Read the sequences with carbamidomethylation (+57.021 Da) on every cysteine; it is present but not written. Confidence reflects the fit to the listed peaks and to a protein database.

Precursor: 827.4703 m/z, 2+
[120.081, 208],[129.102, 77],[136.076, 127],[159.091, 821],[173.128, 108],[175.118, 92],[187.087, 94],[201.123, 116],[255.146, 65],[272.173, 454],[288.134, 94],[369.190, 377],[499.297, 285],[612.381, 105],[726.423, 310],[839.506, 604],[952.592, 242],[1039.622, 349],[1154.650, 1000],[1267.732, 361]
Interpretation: unassigned
Neutral mass: 1652.926 Da

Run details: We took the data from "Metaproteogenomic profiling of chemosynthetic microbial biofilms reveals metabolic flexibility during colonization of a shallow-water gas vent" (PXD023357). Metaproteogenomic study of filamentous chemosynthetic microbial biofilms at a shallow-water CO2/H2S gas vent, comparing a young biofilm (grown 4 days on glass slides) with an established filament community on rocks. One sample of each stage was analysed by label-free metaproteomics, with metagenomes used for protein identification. Sample conditions: organism: microbial mat metagenome (Epsilon- and Gammaproteobacteria); material: filamentous microbial biofilm; setting: shallow-water marine gas vent, about 3 m depth; extract: total protein, Laemmli buffer and urea, in-gel trypsin digest; method: label-free nanoLC-MS/MS, C18, Q Exactive HF, data-dependent acquisition. The proteins were cleaved with trypsin.